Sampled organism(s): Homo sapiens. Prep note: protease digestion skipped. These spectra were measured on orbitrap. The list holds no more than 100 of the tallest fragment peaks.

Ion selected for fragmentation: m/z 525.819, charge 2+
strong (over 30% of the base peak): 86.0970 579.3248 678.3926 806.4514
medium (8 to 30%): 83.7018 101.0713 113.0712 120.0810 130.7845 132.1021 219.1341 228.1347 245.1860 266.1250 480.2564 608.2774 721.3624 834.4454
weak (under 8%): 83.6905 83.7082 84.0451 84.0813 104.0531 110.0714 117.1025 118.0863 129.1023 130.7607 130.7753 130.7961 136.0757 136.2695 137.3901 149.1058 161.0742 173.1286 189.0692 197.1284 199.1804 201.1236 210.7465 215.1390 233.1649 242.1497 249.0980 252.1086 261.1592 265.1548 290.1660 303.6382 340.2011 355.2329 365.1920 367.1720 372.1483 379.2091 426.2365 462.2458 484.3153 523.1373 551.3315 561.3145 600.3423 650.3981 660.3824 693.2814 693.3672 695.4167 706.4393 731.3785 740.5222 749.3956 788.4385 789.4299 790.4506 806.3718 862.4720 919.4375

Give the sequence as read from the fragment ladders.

Since the precursor at m/z 525.819 has charge 2+, its neutral mass is 1049.623 Da.

The b series is read from the N-terminus and starts from a proton (1.007):
b2 266.1250: +265.1177 = a gap (could be H + Q, in either order)
b3 367.1720: +101.0470 = T
b4 480.2564: +113.0844 = L/I
b5 579.3248: +99.0684 = V
b6 678.3926: +99.0678 = V
b7 806.4514: +128.0588 = Q
Gap from the last b ion to MH+ - H2O: 226.17 = a gap consistent with L/I + L/I

From these steps alone: <gap 265.1177>TLVVQ<gap 226.17>. Read L as L or I.

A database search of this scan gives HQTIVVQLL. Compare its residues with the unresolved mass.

265.1177: HQ, 265.117 by calculation
226.17: LL, 226.168 by calculation
Total: 1049.623 Da calculated, 1049.623 Da from the precursor.

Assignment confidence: very high, 99%
Peak annotations: 84.0451 (imm(Q-NH3)); 86.0970 (imm(L/I)); 101.0713 (imm(Q)); 110.0714 (imm(H)); 132.1021 (y1); 197.1284 (TI-H2O internal); 215.1390 (TI internal); 228.1347 (VQ internal); 242.1497 (QL internal); 245.1860 (y2); 249.0980 (b2-NH3); 266.1250 (b2); 290.1660 (b5++); 355.2329 (y3-H2O); 367.1720 (b3); 462.2458 (b4-H2O); 480.2564 (b4); 551.3315 (a5); 561.3145 (b5-H2O); 579.3248 (b5); 650.3981 (a6); 660.3824 (b6-H2O); 678.3926 (b6); 788.4385 (b7-H2O); 789.4299 (b7-NH3); 806.4514 (b7)
Probable co-eluting peptide: NHIQDLISL [z=2] - 219.1341 (y2); 252.1086 (b2); 365.1920 (b3); 608.2774 (b5); 721.3624 (b6); 834.4454 (b7)